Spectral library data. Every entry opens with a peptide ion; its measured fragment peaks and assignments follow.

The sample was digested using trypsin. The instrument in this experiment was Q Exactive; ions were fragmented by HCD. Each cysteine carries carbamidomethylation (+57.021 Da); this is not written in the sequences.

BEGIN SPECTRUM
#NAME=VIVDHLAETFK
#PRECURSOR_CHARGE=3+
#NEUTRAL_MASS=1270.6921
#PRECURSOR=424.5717
#mz;Relative intensity;ion
1059.541;13;y9
960.479;165;y8
913.434;12;
895.431;14;
879.456;17;
861.449;13;
845.450;86;y7
778.399;44;
776.374;61;
766.372;32;
748.365;53;
708.392;281;y6
705.338;104;
699.342;11;
690.378;18;y6-H2O
677.351;12;
665.325;48;
664.372;12;
647.351;92;
635.345;12;
619.358;122;
595.308;275;y5
586.819;373;y10²⁺
578.324;67;
577.813;42;y10-H2O²⁺
566.255;12;
564.314;14;b5
555.263;11;
552.273;15;
536.279;58;
533.285;41;
530.277;663;y9²⁺
530.194;14;
524.271;48;y4
522.267;13;
521.272;172;y9-H2O²⁺
512.762;14;
512.265;12;
506.271;133;
499.344;15;
480.743;344;y8²⁺
471.738;75;y8-H2O²⁺
465.246;81;internal IVDH
463.224;33;
447.235;17;
437.256;27;
437.207;15;
435.235;84;
416.720;47;
415.203;53;
414.718;12;y7-NH3²⁺
414.227;32;y7-H2O²⁺
395.229;105;y3
385.254;38;
379.685;11;
379.210;11;
366.176;34;internal DHL
352.161;227;internal VDH
344.167;30;
342.201;32;
334.150;34;
315.133;14;
294.181;114;y2
288.203;53;
287.138;19;
281.088;15;
272.171;41;
253.093;75;internal DH
251.150;50;internal HL
250.173;13;
236.066;16;
229.118;94;
225.098;10;internal DH-CO
223.155;16;internal HL-CO
221.130;11;
215.102;27;internal VD
213.160;193;b2
201.123;215;
197.128;13;
187.107;18;internal VD-CO
185.189;11;
185.165;1000;a2
185.129;13;internal LA
183.113;13;
175.119;109;
173.128;144;
169.132;12;
169.098;15;
157.133;16;internal LA-CO
156.077;36;
147.113;243;y1
143.118;34;
143.082;52;
136.075;10;
130.086;136;y1-NH3
129.102;221;y1-H2O
120.081;233;Imm-F
115.087;108;
110.072;194;Imm-H
96.875;51;
END SPECTRUM
Estimated confidence: 0.99

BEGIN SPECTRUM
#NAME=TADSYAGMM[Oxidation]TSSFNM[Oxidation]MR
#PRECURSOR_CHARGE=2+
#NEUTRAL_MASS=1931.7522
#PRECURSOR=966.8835
#mz;Relative intensity;ion
1558.611;94;y13
1494.644;82;
1407.617;82;
1406.593;70;
1401.661;98;
1395.555;730;y12
1362.635;108;
1361.630;88;
1331.555;441;y12-CH4SO
1324.514;1000;y11
1277.567;67;
1267.507;267;
1260.518;706;y11-CH4SO
1204.545;75;
1203.490;163;y10-CH4SO
1196.526;184;
1155.668;77;
1138.651;92;
1136.452;403;y9
1120.458;86;
1088.562;76;
1072.453;262;y9-CH4SO
1068.525;79;
1060.448;72;
1059.462;107;
1058.547;86;
1008.469;68;
989.419;456;y8
973.438;82;
961.420;176;
961.090;368;
960.759;580;
960.428;664;
960.102;369;
958.990;74;
958.412;68;
957.934;67;
954.758;102;
954.448;69;
954.102;67;
952.089;115;
951.773;95;
949.442;84;
948.443;76;
946.771;70;
946.416;139;
946.096;124;
935.405;87;
930.408;81;
926.390;87;
925.421;120;y8-CH4SO
888.371;370;y7
885.401;106;
872.356;105;
859.369;85;
843.419;84;
824.372;103;y7-CH4SO
801.336;251;y6
780.313;91;
779.823;78;
779.309;75;b8-H2O
755.425;112;
737.340;110;y6-CH4SO
714.297;148;
698.289;92;
666.274;116;b7
648.260;131;b7-H2O
630.260;65;
609.250;128;b6
591.242;267;b6-H2O
573.230;99;
567.237;172;y4
538.217;173;b5
530.225;96;
529.273;193;
520.204;304;b5-H2O
510.220;182;a5
502.191;159;
493.203;68;
492.210;172;
453.194;97;y3
437.167;67;internal ADSY
419.153;95;
406.167;82;
405.179;70;
375.151;258;b4
366.131;92;internal DSY
357.141;193;b4-H2O
348.121;83;internal DSY-H2O
322.143;66;
306.159;136;y2
291.136;68;
288.119;304;b3
251.103;119;internal SY
223.109;65;internal SY-CO
203.067;97;internal DS
175.119;281;y1
173.092;239;b2
145.097;114;a2
136.076;162;Imm-Y
END SPECTRUM
Estimated confidence: 0.85
Alternatives: TADSYAGMM[Oxidation]TSSFNMM[Oxidation]R 0.05; TADSYAGM[Oxidation]MTSSFNM[Oxidation]MR 0.05